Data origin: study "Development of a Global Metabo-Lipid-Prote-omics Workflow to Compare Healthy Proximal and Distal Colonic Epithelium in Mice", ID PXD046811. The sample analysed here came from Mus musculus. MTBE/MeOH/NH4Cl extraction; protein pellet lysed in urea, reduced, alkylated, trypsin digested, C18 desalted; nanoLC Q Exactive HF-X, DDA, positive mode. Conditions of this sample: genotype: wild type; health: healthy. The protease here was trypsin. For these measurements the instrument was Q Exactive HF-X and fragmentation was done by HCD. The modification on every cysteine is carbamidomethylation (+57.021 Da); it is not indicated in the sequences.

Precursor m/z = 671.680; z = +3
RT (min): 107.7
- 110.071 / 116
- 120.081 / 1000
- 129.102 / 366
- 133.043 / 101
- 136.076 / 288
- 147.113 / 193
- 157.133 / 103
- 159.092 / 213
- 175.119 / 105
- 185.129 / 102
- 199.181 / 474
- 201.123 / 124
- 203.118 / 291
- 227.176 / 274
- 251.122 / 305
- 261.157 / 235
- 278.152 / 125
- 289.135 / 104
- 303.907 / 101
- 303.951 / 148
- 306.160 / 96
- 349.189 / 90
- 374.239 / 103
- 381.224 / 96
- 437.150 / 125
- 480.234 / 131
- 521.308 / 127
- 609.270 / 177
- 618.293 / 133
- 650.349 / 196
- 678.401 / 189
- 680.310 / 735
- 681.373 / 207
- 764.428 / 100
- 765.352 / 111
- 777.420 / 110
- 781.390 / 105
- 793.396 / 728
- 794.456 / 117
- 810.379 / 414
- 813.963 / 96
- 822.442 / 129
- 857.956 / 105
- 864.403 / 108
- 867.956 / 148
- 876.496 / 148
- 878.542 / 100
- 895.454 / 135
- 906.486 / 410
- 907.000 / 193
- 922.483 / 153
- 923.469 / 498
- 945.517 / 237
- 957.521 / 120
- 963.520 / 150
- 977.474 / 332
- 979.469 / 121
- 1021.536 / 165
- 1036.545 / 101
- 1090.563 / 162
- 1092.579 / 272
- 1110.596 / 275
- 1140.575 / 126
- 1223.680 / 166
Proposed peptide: FMDGLKDGIILCEFINK (prob. 0.99)
Elemental formula: C91H145N21O26S2
Calculated mass: 2012.0111 Da
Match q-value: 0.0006
From protein: Calponin-1 (Cnn1, Q08091)
Cleavage: one end was not made by the enzyme
Interpreted peaks:
ion	m/z
y1	147.11
y2	261.16
y3	374.24
y4	521.31
y5	650.35
y6	810.38
y7	923.47
y8	1036.55
y15^2	867.96
b8	864.40
b9	977.47
b10	1090.56
y1-18	129.10
b9-18^2	480.23
a2	251.12
internal CEF	437.15
imm(F)	120.08
imm(C(cam))	133.04